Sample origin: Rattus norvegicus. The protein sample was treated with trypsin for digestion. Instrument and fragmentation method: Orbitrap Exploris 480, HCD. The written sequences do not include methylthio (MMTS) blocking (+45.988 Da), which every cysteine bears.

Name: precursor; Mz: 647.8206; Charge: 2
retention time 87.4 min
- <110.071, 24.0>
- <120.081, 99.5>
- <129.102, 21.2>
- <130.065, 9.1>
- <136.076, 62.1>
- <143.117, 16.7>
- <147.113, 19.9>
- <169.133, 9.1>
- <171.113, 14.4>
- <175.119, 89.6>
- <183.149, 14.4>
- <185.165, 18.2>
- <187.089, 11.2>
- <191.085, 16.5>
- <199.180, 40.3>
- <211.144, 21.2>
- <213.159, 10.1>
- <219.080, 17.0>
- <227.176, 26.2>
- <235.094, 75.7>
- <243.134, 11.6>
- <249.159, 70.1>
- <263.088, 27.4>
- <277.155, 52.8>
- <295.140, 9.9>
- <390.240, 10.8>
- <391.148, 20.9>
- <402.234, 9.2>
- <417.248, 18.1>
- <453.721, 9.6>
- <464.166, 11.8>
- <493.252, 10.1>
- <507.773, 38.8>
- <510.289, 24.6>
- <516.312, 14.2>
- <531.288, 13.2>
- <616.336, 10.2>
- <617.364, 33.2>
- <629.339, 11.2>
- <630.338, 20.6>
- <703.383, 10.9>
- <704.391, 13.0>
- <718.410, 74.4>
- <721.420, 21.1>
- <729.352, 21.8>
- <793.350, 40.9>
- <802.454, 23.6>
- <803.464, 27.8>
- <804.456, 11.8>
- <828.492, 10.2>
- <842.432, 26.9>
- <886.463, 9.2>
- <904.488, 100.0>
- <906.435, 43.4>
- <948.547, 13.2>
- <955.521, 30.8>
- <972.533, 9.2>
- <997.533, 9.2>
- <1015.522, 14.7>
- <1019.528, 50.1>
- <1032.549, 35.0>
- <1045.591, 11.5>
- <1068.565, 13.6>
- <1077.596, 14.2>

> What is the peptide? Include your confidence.
CLQWTTVIER
Posterior probability: 99%

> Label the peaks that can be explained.
175.12 is y1 | 235.09 is a2 | 263.09 is b2 | 391.15 is b3 | 417.25 is y3 | 507.77 is y8-H2O++ | 516.31 is y4 | 617.36 is y5 | 718.41 is y6 | 904.49 is y7 | 1015.52 is y8-NH3 | 1032.55 is y8

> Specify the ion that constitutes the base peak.
The identity of the m/z 904.488 peak is y7: the last 7 residues (WTTVIER), charge 1+.

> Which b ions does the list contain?
b2 and b3.

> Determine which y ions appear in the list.
y1, y3, y4, y5, y6, y7 and y8.

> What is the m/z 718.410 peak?
The peak at m/z 718.410 comes from y6, that is, the last 6 residues (TTVIER), charge 1+.